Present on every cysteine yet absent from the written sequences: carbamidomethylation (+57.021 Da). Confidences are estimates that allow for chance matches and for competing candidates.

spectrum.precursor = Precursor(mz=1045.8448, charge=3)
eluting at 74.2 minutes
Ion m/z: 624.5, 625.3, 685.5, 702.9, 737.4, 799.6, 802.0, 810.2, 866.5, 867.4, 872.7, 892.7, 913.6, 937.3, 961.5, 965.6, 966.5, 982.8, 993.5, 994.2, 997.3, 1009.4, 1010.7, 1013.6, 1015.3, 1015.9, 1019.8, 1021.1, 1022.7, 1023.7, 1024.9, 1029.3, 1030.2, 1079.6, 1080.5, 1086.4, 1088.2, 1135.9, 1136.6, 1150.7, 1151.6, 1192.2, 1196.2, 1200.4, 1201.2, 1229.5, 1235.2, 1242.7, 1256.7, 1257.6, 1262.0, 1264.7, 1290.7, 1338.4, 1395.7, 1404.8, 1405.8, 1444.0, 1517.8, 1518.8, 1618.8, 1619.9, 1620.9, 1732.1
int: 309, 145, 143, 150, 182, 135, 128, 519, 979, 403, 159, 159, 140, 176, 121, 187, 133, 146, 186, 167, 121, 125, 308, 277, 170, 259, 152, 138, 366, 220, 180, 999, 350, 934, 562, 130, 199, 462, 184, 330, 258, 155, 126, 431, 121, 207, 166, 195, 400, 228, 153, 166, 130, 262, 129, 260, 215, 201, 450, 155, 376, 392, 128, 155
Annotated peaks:
ion	m/z
y5	624.5
y5 isotope	625.3
b6	685.5
b12^2	702.9
y6	737.4
y15^2	810.2
y7	866.5
y7 isotope	867.4
b15^2	872.7
b8	913.6
b16^2	937.3
y8	965.6
y8 isotope	966.5
b17^2	993.5
a9	1013.6
y9	1022.7
b18^2	1029.3
y10	1079.6
y10 isotope	1080.5
b20^2	1086.4
b21^2	1135.9
y11	1150.7
y11 isotope	1151.6
b22^2	1200.4
b23^2	1256.7
b24^2	1338.4
b12	1404.8
b12 isotope	1405.8
b13	1517.8
b13 isotope	1518.8
y15	1618.8
y15 isotope	1619.9
y16	1732.1
Peptide: KDVDVQIDQEAYLPEEIAGGVEIYNGDR, near certain, 99%
Mods: none | Molecular formula: C136H211N35O50 | Precursor error: +2.6 ppm | Backbone bonds with an ion: 14 of 27 | From protein: V-type proton ATPase subunit E 1 (Atp6v1e1, P50518) | Residues: 161-188 | Neutral mass: 3134.513 Da

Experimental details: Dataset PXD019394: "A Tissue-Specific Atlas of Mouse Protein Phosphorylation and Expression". Source organism: Mus musculus. Peptides were generated by digestion with trypsin. Instrument and fragmentation method: LTQ Orbitrap, CID. The fragment scans are low resolution (about ±0.5 m/z).